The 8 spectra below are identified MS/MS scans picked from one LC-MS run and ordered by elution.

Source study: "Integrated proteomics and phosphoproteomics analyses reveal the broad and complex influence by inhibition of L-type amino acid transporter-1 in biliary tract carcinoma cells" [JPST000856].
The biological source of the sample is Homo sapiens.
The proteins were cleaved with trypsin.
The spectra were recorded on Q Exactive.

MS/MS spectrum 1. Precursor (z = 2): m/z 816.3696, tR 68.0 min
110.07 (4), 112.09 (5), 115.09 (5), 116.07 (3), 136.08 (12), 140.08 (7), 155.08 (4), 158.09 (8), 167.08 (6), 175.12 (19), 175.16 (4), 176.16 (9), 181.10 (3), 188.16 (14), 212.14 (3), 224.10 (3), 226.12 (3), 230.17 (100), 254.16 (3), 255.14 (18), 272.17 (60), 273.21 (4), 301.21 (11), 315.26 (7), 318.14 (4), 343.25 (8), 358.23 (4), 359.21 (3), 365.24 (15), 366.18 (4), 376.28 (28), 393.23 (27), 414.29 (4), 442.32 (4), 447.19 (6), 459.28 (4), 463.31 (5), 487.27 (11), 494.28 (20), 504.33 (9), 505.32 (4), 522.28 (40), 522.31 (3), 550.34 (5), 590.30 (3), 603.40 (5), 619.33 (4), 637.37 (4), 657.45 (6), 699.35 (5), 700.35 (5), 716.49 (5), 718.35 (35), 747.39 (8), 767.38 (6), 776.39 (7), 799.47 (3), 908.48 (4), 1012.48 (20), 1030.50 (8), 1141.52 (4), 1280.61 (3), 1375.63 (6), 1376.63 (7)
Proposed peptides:
* (tmt)-YEPQS(ph)PGYEPR, probability 99%
Share of listed intensity explained: 63%
Identified fragments: 230.17 = whole tag, 272.17 = y2, 522.28 = b2, 718.35 = y6, 393.23 = b1, 1012.48 = y9-H3PO4, 494.28 = a2, 175.12 = y1, 255.14 = y2-NH3, 365.24 = a1, 136.08 = immonium Y, 747.39 = b4, 158.09 = y1-NH3, 767.38 = p-H3PO4²⁺, 447.19 = int PGYE, 112.09 = immonium R-NH3, 318.14 = int PGY, 1141.52 = y10-H3PO4, 619.33 = b3, 155.08 = int PG, 226.12 = int PQ, 254.16 = y2-H2O

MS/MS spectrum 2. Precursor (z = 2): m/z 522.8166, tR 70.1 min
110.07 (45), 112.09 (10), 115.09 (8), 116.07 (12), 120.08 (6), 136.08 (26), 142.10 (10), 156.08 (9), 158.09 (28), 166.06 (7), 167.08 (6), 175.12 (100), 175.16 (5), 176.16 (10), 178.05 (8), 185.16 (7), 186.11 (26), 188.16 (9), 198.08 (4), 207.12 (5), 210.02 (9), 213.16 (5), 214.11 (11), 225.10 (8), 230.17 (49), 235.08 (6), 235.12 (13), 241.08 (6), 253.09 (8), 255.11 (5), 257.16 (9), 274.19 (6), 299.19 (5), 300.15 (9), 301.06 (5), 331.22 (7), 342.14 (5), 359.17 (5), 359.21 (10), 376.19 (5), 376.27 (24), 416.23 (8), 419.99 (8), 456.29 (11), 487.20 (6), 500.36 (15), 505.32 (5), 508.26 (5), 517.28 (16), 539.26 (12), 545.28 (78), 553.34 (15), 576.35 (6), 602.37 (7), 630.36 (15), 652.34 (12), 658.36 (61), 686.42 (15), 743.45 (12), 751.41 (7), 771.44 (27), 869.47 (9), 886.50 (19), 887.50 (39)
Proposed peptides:
* (tmt)-EGELLVR, probability 99%
Share of listed intensity explained: 50%
Identified fragments: 175.12 = y1, 545.28 = b3, 658.36 = b4, 230.17 = whole tag, 158.09 = y1-NH3, 771.44 = b5, 517.28 = a3, 500.36 = y4, 686.42 = y6, 630.36 = a4, 743.45 = a5, 359.21 = b1, 112.09 = immonium R-NH3, 257.16 = y2-NH3, 300.15 = int GEL, 416.23 = b2, 331.22 = a1, 274.19 = y2

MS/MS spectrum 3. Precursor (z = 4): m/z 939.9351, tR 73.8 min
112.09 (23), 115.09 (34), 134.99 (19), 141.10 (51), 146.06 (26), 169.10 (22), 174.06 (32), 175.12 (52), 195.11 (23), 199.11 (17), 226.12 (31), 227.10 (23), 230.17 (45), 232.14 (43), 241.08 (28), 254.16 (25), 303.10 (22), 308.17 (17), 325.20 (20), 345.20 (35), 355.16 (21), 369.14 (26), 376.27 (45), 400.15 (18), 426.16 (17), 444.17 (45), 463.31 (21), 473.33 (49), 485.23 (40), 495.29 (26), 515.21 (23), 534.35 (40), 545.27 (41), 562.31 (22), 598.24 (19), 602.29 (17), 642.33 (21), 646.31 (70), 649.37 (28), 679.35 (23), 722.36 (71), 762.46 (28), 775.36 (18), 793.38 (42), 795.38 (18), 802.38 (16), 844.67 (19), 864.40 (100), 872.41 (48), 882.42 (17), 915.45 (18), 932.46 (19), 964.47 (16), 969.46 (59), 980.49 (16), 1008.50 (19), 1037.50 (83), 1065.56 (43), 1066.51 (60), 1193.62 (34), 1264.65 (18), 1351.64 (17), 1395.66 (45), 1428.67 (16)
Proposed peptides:
* (ac)-MEPAPARS(ph)PRPQQDPARPQEPTMPPPETPSEGR, probability 90%
Share of listed intensity explained: 59%
Identified fragments: 864.40 = b8-H3PO4, 1037.50 = y19²⁺, 722.36 = int PRPQQD, 646.31 = y6, 1066.51 = y10, 969.46 = y9, 175.12 = y1, 141.10 = int PA-CO, 872.41 = y8, 1395.66 = y13, 232.14 = y2, 793.38 = b14-H3PO4²⁺, 545.27 = y5, 485.23 = y9²⁺, 174.06 = b1, 226.12 = int PQ, 146.06 = a1, 254.16 = int PR, 112.09 = immonium R-NH3, 227.10 = int EP, 195.11 = int PP, 679.35 = int PARPQE, 169.10 = int PA, 303.10 = b2, 355.16 = int PQE, 325.20 = int PAR, 932.46 = y25³⁺, 775.36 = y7, 795.38 = b7, 915.45 = p-H3PO4⁴⁺, 400.15 = b3, 199.11 = int PT

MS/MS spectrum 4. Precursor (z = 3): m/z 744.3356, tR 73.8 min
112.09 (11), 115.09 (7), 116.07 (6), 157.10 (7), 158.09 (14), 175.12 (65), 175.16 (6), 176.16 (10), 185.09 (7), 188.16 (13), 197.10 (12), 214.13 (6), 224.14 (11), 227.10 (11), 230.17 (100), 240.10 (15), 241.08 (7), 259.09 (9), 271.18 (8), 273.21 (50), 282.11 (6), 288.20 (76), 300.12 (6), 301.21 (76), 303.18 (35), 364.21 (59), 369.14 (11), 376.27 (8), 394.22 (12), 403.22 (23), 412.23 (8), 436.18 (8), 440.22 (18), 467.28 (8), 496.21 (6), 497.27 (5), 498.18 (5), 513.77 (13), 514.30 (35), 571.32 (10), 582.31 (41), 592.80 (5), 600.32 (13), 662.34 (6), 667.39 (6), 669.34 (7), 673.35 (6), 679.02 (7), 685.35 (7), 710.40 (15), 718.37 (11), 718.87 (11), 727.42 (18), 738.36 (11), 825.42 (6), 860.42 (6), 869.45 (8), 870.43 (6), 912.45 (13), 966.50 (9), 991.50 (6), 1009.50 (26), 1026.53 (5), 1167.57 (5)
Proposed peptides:
* (tmt)-APSDS(ph)S(ph)LGTPSDGRPELR, probability 90%
* (tmt)-APS(ph)DSS(ph)LGTPSDGRPELR, probability 5%
Share of listed intensity explained: 70%
Identified fragments under the best match: 230.17 = whole tag, 288.20 = y2, 301.21 = b1, 175.12 = y1, 364.21 = y6²⁺, 273.21 = a1, 582.31 = b4-H2O, 514.30 = y4, 1009.50 = y9-NH3, 440.22 = int GRPE, 727.42 = y6, 710.40 = y6-NH3, 158.09 = y1-NH3, 513.77 = y9²⁺, 912.45 = y8-NH3, 600.32 = b4, 112.09 = immonium R-NH3, 227.10 = int PE, 467.28 = b3-H2O, 271.18 = y2-NH3, 157.10 = int PS-CO, 669.34 = b5-H3PO4, 185.09 = int PS, 825.42 = y7-NH3, 282.11 = int PSD-H2O, 214.13 = int GR, 300.12 = int PSD, 497.27 = y4-NH3, 592.80 = y11²⁺, 1167.57 = y11-NH3, 1026.53 = y9

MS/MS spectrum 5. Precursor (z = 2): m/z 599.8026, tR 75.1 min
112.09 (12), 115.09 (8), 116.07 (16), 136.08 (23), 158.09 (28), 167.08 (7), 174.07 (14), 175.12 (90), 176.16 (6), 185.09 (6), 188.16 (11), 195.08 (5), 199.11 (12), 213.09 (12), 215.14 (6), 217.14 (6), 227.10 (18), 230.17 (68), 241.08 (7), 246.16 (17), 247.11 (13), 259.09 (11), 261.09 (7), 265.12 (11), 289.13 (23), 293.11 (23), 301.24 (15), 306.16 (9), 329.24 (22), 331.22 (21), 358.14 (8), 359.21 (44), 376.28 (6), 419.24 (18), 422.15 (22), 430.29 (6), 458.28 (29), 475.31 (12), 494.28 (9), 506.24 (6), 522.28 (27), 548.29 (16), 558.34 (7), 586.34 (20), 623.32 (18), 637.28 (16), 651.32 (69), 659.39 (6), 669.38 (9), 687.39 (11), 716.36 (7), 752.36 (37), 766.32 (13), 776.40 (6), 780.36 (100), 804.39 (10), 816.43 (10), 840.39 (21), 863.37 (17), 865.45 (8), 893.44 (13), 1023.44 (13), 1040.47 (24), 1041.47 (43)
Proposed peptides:
* (tmt)-EYEEIMR, probability 99%
Share of listed intensity explained: 60%
Identified fragments: 780.36 = b4, 175.12 = y1, 651.32 = b3, 230.17 = whole tag, 359.21 = b1, 752.36 = a4, 158.09 = y1-NH3, 522.28 = b2, 136.08 = immonium Y, 293.11 = int YE, 289.13 = y2-NH3, 422.15 = int YEE, 840.39 = y6, 331.22 = a1, 623.32 = a3, 419.24 = y3, 548.29 = y4, 893.44 = b5, 112.09 = immonium R-NH3, 259.09 = int EE, 265.12 = int YE-CO, 494.28 = a2, 306.16 = y2, 865.45 = a5, 241.08 = int EE-H2O

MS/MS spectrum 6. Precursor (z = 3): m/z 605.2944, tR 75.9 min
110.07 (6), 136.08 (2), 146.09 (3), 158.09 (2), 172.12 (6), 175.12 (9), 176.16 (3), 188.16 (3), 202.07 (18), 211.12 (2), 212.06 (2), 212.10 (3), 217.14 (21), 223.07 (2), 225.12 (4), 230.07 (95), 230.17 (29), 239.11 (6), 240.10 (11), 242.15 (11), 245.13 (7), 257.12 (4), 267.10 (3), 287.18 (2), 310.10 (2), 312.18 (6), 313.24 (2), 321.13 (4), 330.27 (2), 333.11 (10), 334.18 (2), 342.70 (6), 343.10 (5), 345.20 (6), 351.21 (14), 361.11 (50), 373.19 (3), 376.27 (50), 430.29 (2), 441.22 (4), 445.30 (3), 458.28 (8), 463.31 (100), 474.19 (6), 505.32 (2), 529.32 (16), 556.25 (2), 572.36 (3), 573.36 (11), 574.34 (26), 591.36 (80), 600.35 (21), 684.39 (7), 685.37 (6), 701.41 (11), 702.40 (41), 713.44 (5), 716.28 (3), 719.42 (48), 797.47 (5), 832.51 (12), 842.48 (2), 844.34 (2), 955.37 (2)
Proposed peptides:
* (tmt)-DLAALEQQC(cam)DEHR, probability 90%
Share of listed intensity explained: 15%
Identified fragments: 230.17 = whole tag, 600.35 = b4, 529.32 = b3, 175.12 = y1, 458.28 = b2, 110.07 = immonium H, 345.20 = b1, 312.18 = y2, 713.44 = b5, 441.22 = y3, 572.36 = a4, 716.28 = y5, 844.34 = y6, 556.25 = y4, 430.29 = a2, 955.37 = y7-NH3, 158.09 = y1-NH3, 842.48 = b6

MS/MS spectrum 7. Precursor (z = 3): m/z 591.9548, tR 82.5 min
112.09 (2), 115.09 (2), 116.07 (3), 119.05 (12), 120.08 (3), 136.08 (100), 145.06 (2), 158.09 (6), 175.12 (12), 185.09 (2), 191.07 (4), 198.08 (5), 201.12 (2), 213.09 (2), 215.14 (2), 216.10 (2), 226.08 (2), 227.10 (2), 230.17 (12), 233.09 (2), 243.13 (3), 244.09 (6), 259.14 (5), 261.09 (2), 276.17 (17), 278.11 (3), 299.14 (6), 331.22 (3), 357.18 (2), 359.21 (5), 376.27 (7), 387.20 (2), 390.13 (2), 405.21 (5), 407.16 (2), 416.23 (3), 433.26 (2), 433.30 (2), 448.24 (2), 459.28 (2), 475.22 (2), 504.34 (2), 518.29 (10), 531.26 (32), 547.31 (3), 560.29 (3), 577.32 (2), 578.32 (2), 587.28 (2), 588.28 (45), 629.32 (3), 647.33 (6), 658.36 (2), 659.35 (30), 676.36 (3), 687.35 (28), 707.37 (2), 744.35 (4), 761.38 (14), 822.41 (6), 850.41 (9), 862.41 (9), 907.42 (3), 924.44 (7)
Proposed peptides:
* (tmt)-EGDGVYYNELETR, probability 99%
Share of listed intensity explained: 81%
Identified fragments: 136.08 = immonium Y, 588.28 = b4, 531.26 = b3, 659.35 = a5, 687.35 = b5, 276.17 = y2, 761.38 = y6, 175.12 = y1, 230.17 = whole tag, 518.29 = y4, 850.41 = b6, 924.44 = y7, 158.09 = y1-NH3, 647.33 = y5, 822.41 = a6, 244.09 = int NE, 359.21 = b1, 405.21 = y3, 259.14 = y2-NH3, 744.35 = y6-NH3, 278.11 = int YN, 416.23 = b2, 331.22 = a1, 629.32 = y5-H2O, 560.29 = a4, 907.42 = y7-NH3, 243.13 = int EL, 407.16 = int YNE, 112.09 = immonium R-NH3, 226.08 = int NE-H2O, 215.14 = int EL-CO, 357.18 = int NEL, 216.10 = int NE-CO, 387.20 = y3-H2O

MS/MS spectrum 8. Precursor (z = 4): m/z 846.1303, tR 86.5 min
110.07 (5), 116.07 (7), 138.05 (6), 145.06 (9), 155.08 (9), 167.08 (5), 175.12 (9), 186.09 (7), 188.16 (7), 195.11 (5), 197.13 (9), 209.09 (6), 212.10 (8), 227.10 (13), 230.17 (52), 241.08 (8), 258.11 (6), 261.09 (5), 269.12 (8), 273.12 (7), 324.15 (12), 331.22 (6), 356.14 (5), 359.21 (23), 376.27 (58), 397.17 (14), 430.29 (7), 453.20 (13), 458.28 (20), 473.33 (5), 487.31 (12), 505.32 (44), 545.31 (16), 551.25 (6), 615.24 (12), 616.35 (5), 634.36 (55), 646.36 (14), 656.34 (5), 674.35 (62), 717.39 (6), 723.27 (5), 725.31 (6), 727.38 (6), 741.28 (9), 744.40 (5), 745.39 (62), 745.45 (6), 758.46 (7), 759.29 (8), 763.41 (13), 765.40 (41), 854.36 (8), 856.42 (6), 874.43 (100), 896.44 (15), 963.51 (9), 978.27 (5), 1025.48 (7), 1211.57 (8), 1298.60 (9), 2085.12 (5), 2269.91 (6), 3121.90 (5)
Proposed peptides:
* (tmt)-EVSEAEPGGGSSGDSGPPEESGQEMMEEK(tmt), probability 90%
Share of listed intensity explained: 80%
Identified fragments: 874.43 = b6, 674.35 = b4, 745.39 = b5, 376.27 = y1, 634.36 = y3, 230.17 = whole tag, 505.32 = y2, 765.40 = y4, 359.21 = b1, 458.28 = b2, 545.31 = b3, 896.44 = y5, 646.36 = a4, 227.10 = int EP, 453.20 = int PPEE, 324.15 = int PPE, 487.31 = y2-H2O, 1298.60 = b12-H2O, 155.08 = int PG, 145.06 = int GS, 269.12 = int PGGG, 212.10 = int PGG, 1211.57 = b11-H2O, 430.29 = a2, 1025.48 = y6, 273.12 = int SGQ, 186.09 = int GQ, 331.22 = a1, 717.39 = a5, 856.42 = b6-H2O, 727.38 = b5-H2O, 258.11 = int QE, 209.09 = int EP-H2O, 195.11 = int PP, 616.35 = y3-H2O, 356.14 = int PEE, 261.09 = int EM, 656.34 = b4-H2O